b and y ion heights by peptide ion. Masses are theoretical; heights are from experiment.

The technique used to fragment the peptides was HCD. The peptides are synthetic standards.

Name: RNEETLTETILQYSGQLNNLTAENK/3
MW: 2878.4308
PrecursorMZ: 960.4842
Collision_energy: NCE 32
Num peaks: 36
147.113 154 y1
261.156 599 y2
271.151 47 b2
372.188 288 b6(2+)
390.198 274 y3
400.194 59 b3
422.712 148 b7(2+)
461.235 633 y4
487.233 62 b8(2+)
537.757 500 b9(2+)
562.283 752 y5
594.299 104 b10(2+)
630.284 229 b5
650.841 107 b11(2+)
675.367 327 y6
726.360 84 y13(2+)
743.368 675 b6
789.410 281 y7
796.402 122 b13(2+)
844.416 415 b7
903.453 516 y8
973.458 595 b8
989.000 78 b17(2+)
1016.537 383 y9
1074.506 776 b9
1144.596 115 y10
1159.585 373 b20(2+)
1187.590 999 b10
1201.617 526 y11
1288.649 616 y12
1300.674 618 b11
1428.733 445 b12
1451.713 361 y13
1579.771 101 y14
1591.796 101 b13
1692.855 101 y15

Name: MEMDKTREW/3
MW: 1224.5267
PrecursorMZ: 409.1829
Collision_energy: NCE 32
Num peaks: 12
205.097 115 y1
261.090 108 b2
334.140 26 y2
360.195 184 y5(2+)
417.709 218 y6(2+)
483.229 214 y7(2+)
490.241 327 y3
547.750 116 y8(2+)
591.289 999 y4
719.383 514 y5
834.410 741 y6
965.451 38 y7

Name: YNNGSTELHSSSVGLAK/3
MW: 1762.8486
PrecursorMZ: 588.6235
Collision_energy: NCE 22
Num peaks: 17
147.113 34 y1
218.150 17 y2
278.114 328 b2
392.156 49 b3
443.243 44 y9(2+)
499.785 67 y10(2+)
508.725 16 b9(2+)
564.306 69 y11(2+)
614.830 108 y12(2+)
658.346 129 y13(2+)
661.388 16 y7
686.857 335 y14(2+)
743.878 999 y15(2+)
748.420 68 y8
800.900 312 y16(2+)
809.379 33 b16(2+)
885.479 24 y9

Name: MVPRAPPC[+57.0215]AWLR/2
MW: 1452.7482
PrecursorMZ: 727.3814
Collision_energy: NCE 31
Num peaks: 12
175.119 999 y1
231.116 317 b2
450.231 133 y7(2+)
484.270 869 b4
555.307 347 b5
612.327 978 y10(2+)
705.350 325 y5
899.456 737 y7
970.493 862 y8
980.480 306 b9
1166.560 271 b10
1279.644 417 b11

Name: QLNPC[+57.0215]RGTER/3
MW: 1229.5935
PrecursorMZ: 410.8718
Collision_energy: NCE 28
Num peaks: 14
175.119 65 y1
242.150 22 b2
304.162 5 y2
309.670 31 y5(2+)
356.193 6 b3
385.192 7 b6(2+)
389.685 70 y6(2+)
405.209 739 y3
438.211 999 y7(2+)
453.246 5 b4
462.231 47 y4
495.233 674 y8(2+)
528.748 10 b9(2+)
551.775 158 y9(2+)

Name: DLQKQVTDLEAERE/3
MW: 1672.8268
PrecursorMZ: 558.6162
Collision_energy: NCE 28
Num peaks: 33
148.060 104 y1
217.106 3 y3(2+)
229.118 240 b2
252.624 19 y4(2+)
304.162 99 y2
307.169 33 b5(2+)
317.146 19 y5(2+)
356.703 38 b6(2+)
357.177 97 b3
373.688 105 y6(2+)
407.227 140 b7(2+)
431.201 10 y7(2+)
433.204 216 y3
464.740 164 b8(2+)
481.725 26 y8(2+)
485.272 60 b4
504.241 999 y4
521.282 56 b9(2+)
585.804 25 b10(2+)
613.330 197 b5
633.284 952 y5
659.336 142 y11(2+)
712.399 218 b6
723.365 127 y12(2+)
746.368 249 y6
763.894 35 b13(2+)
813.446 73 b7
861.395 326 y7
928.473 420 b8
962.443 122 y8
1041.557 58 b9
1061.511 19 y9
1189.570 17 y10

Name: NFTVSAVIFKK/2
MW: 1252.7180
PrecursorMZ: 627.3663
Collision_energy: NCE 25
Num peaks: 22
147.113 71 y1
262.119 579 b2
275.208 68 y2
363.166 204 b3
422.276 111 y3
446.287 8 y8(2+)
462.235 35 b4
496.811 203 y9(2+)
535.360 96 y4
549.267 27 b5
570.345 214 y10(2+)
620.304 18 b6
634.429 84 y5
705.466 120 y6
719.372 37 b7
792.498 618 y7
832.456 25 b8
891.566 482 y8
979.525 15 b9
992.614 999 y9
1107.620 7 b10
1139.682 6 y10

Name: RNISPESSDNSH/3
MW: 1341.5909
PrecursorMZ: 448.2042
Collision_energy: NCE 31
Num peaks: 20
156.077 374 y1
236.137 144 b4(2+)
243.109 185 y2
271.151 173 b2
280.109 29 y5(2+)
284.664 27 b5(2+)
323.625 11 y6(2+)
357.152 136 y3
384.235 464 b3
436.217 20 b8(2+)
436.673 84 y8(2+)
471.267 999 b4
472.179 251 y4
559.211 239 y5
568.320 11 b5
646.243 327 y6
697.363 301 b6
775.285 57 y7
784.395 18 b7
872.338 62 y8

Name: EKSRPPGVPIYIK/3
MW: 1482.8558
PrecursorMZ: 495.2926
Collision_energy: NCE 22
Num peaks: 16
147.113 193 y1
260.197 47 y2
317.202 471 y5(2+)
423.260 33 y3
426.240 54 b8(2+)
492.300 77 y9(2+)
531.309 52 b10(2+)
536.344 18 y4
570.350 70 y10(2+)
612.840 135 b11(2+)
613.866 999 y11(2+)
633.397 420 y5
669.382 116 b12(2+)
677.914 48 y12(2+)
851.473 50 b8
886.540 21 y8

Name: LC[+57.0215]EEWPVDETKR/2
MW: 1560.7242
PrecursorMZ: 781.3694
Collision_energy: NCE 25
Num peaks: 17
175.119 204 y1
274.122 208 b2
403.165 128 b3
515.769 42 y8(2+)
532.207 194 b4
533.304 61 y4
580.291 31 y9(2+)
644.812 45 y10(2+)
648.331 52 y5
718.286 167 b5
724.827 179 y11(2+)
747.400 34 y6
844.452 999 y7
914.408 22 b7
1030.532 320 y8
1159.574 105 y9
1288.617 168 y10

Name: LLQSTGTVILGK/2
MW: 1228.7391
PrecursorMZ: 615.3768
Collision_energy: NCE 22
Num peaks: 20
147.113 46 y1
204.134 231 y2
227.175 516 b2
317.218 147 y3
355.234 400 b3
430.302 108 y4
442.266 77 b4
502.293 999 y10(2+)
529.371 43 y5
543.314 95 b5
558.835 229 y11(2+)
600.335 44 b6
630.419 44 y6
687.440 343 y7
788.488 193 y8
800.451 41 b8
875.520 666 y9
913.535 38 b9
1003.578 505 y10
1026.619 49 b10

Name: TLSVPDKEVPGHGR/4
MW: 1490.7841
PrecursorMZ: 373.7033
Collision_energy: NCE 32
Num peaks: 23
175.119 60 y1
185.103 72 y3(2+)
213.614 14 y4(2+)
215.139 52 b2
232.140 107 y2
262.140 243 y5(2+)
302.171 9 b3
311.675 12 y6(2+)
332.174 8 y9(3+)
364.525 194 y10(3+)
369.199 85 y3
426.221 221 y4
440.243 111 y8(2+)
497.757 54 y9(2+)
523.274 999 y5
546.283 182 y10(2+)
595.817 11 y11(2+)
622.342 237 y6
639.333 8 y12(2+)
751.385 218 y7
879.480 66 y8
994.506 56 y9
1091.559 16 y10

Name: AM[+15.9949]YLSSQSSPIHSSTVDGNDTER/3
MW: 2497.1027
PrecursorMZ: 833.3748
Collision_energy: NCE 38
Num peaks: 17
175.119 469 y1
219.080 999 b2
382.143 409 b3
405.209 576 y3
634.279 72 y5
659.287 224 y12(2+)
691.301 967 y6
764.355 91 y14(2+)
806.328 225 y7
905.396 153 y8
1006.444 142 y9
1093.476 267 y10
1162.503 59 b22(2+)
1180.508 634 y11
1317.567 291 y12
1430.651 73 y13
1527.703 145 y14